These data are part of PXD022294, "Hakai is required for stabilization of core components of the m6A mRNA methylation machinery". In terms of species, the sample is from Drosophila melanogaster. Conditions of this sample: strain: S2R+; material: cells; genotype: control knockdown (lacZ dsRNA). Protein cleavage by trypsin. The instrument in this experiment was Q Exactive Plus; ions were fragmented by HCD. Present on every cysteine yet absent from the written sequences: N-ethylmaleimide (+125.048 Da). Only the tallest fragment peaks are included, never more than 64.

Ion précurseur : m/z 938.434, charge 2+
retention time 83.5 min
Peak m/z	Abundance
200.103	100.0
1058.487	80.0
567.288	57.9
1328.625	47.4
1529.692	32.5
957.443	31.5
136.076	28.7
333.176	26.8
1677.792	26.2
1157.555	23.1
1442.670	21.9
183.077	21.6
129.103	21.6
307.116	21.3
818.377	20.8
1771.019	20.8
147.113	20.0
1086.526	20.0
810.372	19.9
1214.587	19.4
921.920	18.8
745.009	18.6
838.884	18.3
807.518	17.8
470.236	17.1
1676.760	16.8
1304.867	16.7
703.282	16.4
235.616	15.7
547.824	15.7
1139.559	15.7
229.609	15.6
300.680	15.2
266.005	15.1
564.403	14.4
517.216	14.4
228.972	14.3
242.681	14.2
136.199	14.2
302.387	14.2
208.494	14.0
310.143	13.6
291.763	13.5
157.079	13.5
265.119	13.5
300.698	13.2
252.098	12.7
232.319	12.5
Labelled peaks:
- y1 +K, 147.113
- y3 +GE, 333.176
- y4 +H, 470.236
- y5 +P, 567.288
- y7 +EN, 810.372
- y8 +F, 957.443
- y9 +T, 1058.487
- y10 +V, 1157.555
- y12 +GN, 1328.625
- y13 +N, 1442.670
- y14 +S, 1529.692
- y15 +F, 1676.760
- y15++, 838.884
- b2 +AQ, 200.103
- b8, 818.377
- y1-H2O, 129.103
- y10-H2O, 1139.559
- b2-NH3, 183.077
Call: AQFSNGNVTFENPHGEK
Match confidence: high
Chemical formula: C81H118N24O28
Explained intensity: 55%
Bonds covered: 12 of 16
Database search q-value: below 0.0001
Order not shown by the fragments: A1-Q2, G6-N7, E11-N12, G15-E16